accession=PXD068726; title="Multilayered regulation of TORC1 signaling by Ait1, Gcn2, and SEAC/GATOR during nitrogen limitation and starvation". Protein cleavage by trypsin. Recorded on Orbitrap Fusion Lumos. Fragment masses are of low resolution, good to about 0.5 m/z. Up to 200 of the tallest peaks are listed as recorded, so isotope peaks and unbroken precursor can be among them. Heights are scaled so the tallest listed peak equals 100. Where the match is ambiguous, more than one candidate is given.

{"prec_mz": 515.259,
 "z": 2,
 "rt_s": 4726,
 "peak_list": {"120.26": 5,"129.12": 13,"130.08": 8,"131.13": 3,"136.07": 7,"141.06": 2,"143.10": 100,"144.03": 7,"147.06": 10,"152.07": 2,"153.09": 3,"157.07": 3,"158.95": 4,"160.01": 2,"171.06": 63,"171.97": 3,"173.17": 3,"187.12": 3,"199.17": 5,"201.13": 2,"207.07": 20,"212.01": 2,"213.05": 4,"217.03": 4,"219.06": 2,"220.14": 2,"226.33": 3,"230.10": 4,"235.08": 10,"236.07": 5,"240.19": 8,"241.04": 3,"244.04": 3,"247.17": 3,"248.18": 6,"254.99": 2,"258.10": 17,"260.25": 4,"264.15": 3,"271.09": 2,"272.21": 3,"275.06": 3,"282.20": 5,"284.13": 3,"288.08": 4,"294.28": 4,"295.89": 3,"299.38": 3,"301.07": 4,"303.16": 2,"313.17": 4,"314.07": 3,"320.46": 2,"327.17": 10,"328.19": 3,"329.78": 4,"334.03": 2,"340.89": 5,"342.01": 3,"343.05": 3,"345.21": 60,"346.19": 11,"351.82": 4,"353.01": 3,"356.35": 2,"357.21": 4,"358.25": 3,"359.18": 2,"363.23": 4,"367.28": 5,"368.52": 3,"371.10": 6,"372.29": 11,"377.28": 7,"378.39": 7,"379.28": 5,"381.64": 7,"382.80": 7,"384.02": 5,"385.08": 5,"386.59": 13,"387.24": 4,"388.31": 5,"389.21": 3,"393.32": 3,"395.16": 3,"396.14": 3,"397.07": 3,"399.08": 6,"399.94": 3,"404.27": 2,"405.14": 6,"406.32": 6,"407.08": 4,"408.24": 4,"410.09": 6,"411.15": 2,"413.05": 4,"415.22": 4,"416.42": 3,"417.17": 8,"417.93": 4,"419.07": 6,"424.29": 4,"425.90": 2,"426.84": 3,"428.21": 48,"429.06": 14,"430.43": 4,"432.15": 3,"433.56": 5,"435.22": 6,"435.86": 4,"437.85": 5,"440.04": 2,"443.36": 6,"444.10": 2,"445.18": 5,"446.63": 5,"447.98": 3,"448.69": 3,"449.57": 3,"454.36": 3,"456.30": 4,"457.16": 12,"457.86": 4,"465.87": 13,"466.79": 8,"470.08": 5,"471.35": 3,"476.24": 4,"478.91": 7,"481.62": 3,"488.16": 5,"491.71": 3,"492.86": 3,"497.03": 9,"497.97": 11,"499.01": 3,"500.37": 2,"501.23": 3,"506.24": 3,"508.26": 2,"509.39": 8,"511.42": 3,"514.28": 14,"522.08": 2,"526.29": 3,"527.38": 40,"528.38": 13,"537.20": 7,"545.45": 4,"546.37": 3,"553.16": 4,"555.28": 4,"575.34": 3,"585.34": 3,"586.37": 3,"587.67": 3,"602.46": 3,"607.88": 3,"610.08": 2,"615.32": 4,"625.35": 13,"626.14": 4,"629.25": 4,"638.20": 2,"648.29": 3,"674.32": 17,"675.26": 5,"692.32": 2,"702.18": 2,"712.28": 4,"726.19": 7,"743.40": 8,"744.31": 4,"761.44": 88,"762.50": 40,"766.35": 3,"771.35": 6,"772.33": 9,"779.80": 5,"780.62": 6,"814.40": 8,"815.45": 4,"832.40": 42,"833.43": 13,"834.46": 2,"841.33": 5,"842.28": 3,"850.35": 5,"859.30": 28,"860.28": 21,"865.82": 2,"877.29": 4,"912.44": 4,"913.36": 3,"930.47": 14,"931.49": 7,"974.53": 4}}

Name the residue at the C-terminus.
It is lysine (K).

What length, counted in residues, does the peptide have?
Peptide length = 9 residues.

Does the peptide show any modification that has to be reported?
Yes. Modification(s): phosphorylation on T6.

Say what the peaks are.
- 147.06: y1
- 248.18: y2
- 345.21: y3
- 625.35: y5
- 772.33: y6
- 386.59: y6++
- 859.30: y7
- 930.47: y8
- 465.87: y8++
- 171.06: b2
- 258.10: b3
- 129.12: y1-H2O
- 327.17: y3-H2O
- 428.21: y4-H3PO4
- 527.38: y5-H3PO4
- 674.32: y6-H3PO4
- 761.44: y7-H3PO4
- 832.40: y8-H3PO4
- 153.09: b2-H2O
- 143.10: a2
- 429.06: y4-H3PO4 isotope
- 528.38: y5-H3PO4 isotope
- 675.26: y6-H3PO4 isotope
- 762.50: y7-H3PO4 isotope
- 833.43: y8-H3PO4 isotope
- 931.49: y8 isotope

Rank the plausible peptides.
{"VASFVT[Phospho]PTK": "98%"}

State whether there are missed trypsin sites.
None were missed.

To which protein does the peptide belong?
GTPase-activating protein GYP1 (GYP1, Q08484), residues 534 to 542.

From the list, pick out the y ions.
y1, y2, y3, y5, y6, y7 and y8.

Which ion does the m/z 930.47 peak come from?
At m/z 930.47: y8, corresponding to the last 8 residues (ASFVTPTK), charge 1+.